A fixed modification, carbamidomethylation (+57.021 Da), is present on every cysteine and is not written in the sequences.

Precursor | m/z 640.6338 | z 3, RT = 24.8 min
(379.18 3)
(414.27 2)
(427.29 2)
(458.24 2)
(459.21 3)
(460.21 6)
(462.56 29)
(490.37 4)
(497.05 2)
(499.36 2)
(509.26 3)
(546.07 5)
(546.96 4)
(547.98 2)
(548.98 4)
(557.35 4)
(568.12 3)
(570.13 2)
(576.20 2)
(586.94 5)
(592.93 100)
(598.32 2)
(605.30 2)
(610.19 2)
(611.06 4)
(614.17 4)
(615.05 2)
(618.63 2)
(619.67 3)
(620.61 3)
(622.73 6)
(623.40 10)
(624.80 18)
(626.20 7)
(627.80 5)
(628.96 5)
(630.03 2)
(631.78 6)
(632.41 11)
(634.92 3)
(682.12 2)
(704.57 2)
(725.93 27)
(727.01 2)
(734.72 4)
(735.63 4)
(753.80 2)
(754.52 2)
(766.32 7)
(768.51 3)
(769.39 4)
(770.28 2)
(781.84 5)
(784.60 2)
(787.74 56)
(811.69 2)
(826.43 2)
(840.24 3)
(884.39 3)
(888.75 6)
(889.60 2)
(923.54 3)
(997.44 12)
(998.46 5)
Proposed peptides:
- GSPGN(deam)GSSHSGAPGPDPTLAR: fair, 75%
Measured neutral mass: 1918.880 Da
Annotation: 460.21 y4 | 557.35 y5 | 769.39 y7 | 462.56 y9^2 | 592.93 y19^3 | 997.44 b12 | 499.36 b12^2 | 624.80 b15^2 | 770.28 y7+i | 998.46 b12+i

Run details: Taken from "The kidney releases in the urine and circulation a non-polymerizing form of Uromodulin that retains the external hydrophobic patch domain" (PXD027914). The sample was prepared from Homo sapiens. The peptides come from proteins digested with trypsin. Which fragmentation method? CID. Fragment masses are of low resolution, good to about 0.5 m/z.